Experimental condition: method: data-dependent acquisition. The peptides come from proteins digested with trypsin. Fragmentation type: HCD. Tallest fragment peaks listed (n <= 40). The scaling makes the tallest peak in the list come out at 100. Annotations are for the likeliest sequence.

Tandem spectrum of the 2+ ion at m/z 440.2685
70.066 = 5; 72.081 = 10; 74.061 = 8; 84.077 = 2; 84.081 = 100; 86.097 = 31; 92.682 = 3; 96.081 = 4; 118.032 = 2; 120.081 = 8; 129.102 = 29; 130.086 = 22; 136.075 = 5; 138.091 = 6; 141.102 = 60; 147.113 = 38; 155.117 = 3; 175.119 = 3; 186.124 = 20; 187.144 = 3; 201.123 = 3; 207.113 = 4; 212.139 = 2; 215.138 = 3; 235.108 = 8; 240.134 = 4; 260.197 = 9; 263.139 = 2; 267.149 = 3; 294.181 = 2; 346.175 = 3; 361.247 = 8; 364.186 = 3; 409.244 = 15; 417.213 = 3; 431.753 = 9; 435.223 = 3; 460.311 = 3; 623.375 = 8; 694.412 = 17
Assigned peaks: 147.113 -> y1 +K; 260.197 -> y2 +L; 361.247 -> y3 +T; 460.311 -> y4 +V; 623.375 -> y5 +Y; 694.412 -> y6 +A; 186.124 -> b1 +(cam)-K; 129.102 -> y1-H2O; 130.086 -> y1-NH3; 240.134 -> b2-NH3; 431.753 -> p-NH3++; 346.175 -> YVT-H2O internal; 364.186 -> YVT internal; 435.223 -> AYVT internal; 72.081 -> immonium V; 74.061 -> immonium T; 84.081 -> immonium K-NH3; 86.097 -> immonium L/I; 136.075 -> immonium Y
First choice: (cam)-KAYVTLK (more likely than not) / K(cam)AYVTLK (less likely)
Neutral mass: 878.522 Da